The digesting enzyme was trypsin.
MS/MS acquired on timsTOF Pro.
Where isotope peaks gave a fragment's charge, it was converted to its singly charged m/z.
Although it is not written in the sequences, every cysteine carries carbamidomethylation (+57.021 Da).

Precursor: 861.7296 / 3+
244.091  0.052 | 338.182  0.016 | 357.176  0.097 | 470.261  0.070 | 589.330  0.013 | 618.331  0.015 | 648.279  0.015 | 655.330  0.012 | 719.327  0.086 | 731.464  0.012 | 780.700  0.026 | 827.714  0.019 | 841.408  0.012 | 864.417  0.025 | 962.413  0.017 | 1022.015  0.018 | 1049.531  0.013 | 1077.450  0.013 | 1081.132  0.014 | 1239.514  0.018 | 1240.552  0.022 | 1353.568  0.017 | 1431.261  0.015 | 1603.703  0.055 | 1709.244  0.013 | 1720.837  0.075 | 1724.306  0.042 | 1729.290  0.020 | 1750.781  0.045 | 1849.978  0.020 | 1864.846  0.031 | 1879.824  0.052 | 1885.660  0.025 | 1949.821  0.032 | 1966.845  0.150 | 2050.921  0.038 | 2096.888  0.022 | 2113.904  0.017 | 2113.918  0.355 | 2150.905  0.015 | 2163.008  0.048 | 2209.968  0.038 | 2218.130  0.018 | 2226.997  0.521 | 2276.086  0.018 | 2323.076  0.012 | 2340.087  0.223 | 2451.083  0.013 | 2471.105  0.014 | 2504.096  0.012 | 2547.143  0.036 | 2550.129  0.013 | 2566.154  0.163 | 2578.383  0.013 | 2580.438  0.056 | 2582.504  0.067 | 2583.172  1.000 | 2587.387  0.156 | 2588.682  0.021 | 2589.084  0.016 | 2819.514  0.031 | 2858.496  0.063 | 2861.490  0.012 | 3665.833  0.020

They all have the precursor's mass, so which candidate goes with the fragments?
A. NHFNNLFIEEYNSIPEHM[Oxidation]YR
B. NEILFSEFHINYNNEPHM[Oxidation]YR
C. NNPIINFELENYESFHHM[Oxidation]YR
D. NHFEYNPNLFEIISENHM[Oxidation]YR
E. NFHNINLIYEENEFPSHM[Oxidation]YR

B, which is NEILFSEFHINYNNEPHM[Oxidation]YR. The b and y ions that match come to 1 for A, 16 for B, 1 for C, 2 for D and 1 for E.

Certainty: 0.99
Assigned peaks: y2 (338.182); y5 (719.327); y7 (962.413); y9 (1239.514); y10 (1353.568); y12 (1603.703); y13 (1750.781); y14 (1879.824); y15 (1966.845); y16 (2113.918); y17 (2226.997); y18 (2340.087); y18^3 (780.700); b2 (244.091); b3 (357.176); b4 (470.261); b15 (1864.846); y5-64 (655.330); y15-17 (1949.821); y16-17 (2096.888); y17-64 (2163.008); y17-17 (2209.968); y18-64 (2276.086); y18-17 (2323.076); prec (2583.172)